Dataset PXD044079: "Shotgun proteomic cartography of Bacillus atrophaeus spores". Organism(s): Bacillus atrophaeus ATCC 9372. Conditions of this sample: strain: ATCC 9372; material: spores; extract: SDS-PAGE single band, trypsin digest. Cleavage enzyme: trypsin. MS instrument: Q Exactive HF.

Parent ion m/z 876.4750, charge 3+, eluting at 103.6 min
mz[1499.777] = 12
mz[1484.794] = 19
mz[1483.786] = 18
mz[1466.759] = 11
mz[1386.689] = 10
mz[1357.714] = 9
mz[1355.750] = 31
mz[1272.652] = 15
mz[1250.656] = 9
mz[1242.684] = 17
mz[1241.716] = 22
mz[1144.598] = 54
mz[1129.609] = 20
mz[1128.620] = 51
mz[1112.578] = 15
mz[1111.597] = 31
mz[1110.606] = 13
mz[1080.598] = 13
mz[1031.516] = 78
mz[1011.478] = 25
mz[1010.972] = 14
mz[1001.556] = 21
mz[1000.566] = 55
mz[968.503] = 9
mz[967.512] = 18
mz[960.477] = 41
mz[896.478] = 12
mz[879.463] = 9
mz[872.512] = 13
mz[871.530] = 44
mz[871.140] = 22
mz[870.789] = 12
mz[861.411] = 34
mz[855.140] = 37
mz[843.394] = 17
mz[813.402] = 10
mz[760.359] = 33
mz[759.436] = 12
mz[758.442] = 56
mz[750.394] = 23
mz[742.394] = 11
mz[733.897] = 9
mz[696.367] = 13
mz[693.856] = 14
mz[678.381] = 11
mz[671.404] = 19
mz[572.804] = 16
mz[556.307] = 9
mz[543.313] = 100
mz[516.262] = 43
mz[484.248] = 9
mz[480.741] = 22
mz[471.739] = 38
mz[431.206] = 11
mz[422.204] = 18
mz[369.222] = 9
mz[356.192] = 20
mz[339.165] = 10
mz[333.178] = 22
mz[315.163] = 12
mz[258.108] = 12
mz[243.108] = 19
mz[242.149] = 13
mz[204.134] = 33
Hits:
* KGM(+15.99)EQAVTVAIQNLQEISKPIEGK, probability 0.99
Chemical formula: C113H195N31O38S; Precursor error: +1.2 ppm; Explained intensity: 84%; Bond coverage: 15 of 23; Protein's organism: Bacillus atrophaeus; Observed mass: 2626.403 Da; Order not fixed by the main ion series: K1-V7, P20-I21, G23-K24
Fragment ions:
  543.313 y5
  1031.516 b10
  758.442 y7
  1000.566 y9
  1144.598 b11
  1128.620 y10
  871.530 y8
  516.262 b10²⁺
  960.477 b9
  471.739 b9-H2O²⁺
  855.140 precursor-CH4SO³⁺
  861.411 b8
  204.134 y2
  760.359 b7
  1355.750 y12
  1111.597 y10-NH3
  750.394 b14²⁺
  480.741 b9²⁺
  1241.716 y11
  333.178 y3
  356.192 int IQN
  1484.794 y13 13C
  671.404 y6
  243.108 int QN
  967.512 b10-CH4SO
  1483.786 y13
  422.204 b8-H2O²⁺
  843.394 b8-H2O
  572.804 b11²⁺
  1272.652 b12
  693.856 b13²⁺
  696.367 b7-CH4SO
  1080.598 b11-CH4SO
  1110.606 y10-H2O
  242.149 int IQ
  896.478 b9-CH4SO
  258.108 int EQ
  1499.777 b14
  870.789 precursor-NH3³⁺
  315.163 y3-H2O
  431.206 b8²⁺
  678.381 y12²⁺
  1466.759 y13-NH3
  1386.689 b13
  733.897 y13-NH3²⁺
  556.307 y10-NH3²⁺
  484.248 int QNLQ